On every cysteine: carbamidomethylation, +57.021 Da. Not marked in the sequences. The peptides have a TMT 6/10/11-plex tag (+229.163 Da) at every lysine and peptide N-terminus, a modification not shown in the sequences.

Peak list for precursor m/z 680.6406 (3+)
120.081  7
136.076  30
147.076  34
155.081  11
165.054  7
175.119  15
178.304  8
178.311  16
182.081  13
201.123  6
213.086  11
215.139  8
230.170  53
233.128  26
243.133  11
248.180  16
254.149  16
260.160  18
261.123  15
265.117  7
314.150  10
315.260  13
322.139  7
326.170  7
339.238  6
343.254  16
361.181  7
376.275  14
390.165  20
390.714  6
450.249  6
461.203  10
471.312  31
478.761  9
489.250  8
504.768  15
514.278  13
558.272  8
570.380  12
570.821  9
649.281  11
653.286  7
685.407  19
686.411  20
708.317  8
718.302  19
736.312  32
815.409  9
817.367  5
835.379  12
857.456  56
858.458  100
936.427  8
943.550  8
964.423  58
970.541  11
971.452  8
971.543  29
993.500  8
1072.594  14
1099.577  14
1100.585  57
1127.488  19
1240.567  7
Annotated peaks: y1 +Y 182.081 | b3 +DGS 489.250 | b4 +C 649.281 | b5 +S 736.312 | b6 +V 835.379 | b7 +E 964.423 | b8 +Y 1127.488 | b9 +I 1240.567 | y2-H2O 265.117 | y3-H2O 322.139 | b5-H2O 718.302 | b6-H2O 817.367 | a5 708.317 | a7 936.427 | int. PYE 390.165 | int. PYEA 461.203 | immonium Y 136.076 | cleaved tag 230.170
Candidate: DGSCSVEYIPYEAGTY
P(correct): 0.99
Modifications: only the fixed ones | Calculated monoisotopic mass: 2038.9033 Da | Mass error: -1.6 ppm | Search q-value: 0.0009 | Protein: Filamin-A (Flna, Q8BTM8) | Location: 1407-1422 | Taxon: Mus musculus | Termini: one end was not made by the enzyme

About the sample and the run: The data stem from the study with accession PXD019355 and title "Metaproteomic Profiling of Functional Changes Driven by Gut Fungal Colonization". Sample source (organism): Mus musculus. Experimental condition: material: jejunal tissue. Protease for the digest: trypsin. Spectra from Orbitrap Fusion Lumos, fragmentation method HCD.